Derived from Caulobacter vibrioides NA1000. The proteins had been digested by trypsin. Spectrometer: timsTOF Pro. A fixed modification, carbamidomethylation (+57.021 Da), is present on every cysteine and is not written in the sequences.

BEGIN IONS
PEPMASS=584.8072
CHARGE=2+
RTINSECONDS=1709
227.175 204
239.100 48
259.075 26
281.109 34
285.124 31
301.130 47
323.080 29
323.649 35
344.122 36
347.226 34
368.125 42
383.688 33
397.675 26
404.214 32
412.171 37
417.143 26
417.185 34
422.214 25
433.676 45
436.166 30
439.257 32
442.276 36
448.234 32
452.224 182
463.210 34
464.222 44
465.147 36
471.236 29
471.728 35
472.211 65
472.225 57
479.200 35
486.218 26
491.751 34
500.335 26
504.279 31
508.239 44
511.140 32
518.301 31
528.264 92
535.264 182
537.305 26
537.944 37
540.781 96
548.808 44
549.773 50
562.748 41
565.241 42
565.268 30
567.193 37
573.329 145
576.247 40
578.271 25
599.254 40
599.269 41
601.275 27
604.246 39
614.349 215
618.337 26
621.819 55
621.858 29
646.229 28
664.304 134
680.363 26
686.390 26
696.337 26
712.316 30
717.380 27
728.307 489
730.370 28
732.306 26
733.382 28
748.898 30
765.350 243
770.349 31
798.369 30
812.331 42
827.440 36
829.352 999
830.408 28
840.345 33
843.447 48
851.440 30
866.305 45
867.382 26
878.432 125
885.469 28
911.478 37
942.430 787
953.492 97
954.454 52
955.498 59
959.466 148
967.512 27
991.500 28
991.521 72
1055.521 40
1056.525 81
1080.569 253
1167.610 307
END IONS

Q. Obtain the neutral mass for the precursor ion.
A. 1167.600 Da, found by subtracting 1.00728 from the m/z and multiplying the difference by 2.

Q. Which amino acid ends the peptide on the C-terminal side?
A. Arginine, R.

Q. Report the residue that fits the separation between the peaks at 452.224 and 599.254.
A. Delta = 147.030; match: methionine (M) with oxidation (residue mass 147.035).

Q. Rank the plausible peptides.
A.
1. ILITEM[Oxidation]GGYR (prob. 99%)

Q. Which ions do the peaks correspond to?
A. 227.18 b2; 452.22 y4; 463.21 y8-NH3++; 471.73 y8++; 528.26 y9++; 535.26 y5-CH4SO; 599.25 y5; 664.30 y6-CH4SO; 717.38 b6; 728.31 y6; 765.35 y7-CH4SO; 812.33 y7-NH3; 829.35 y7; 878.43 y8-CH4SO; 942.43 y8; 991.52 y9-CH4SO; 1055.52 y9

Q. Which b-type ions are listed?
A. b2 and b6.

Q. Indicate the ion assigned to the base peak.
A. The m/z 829.352 peak is y7, meaning the last 7 residues (TEMGGYR), charge 1+.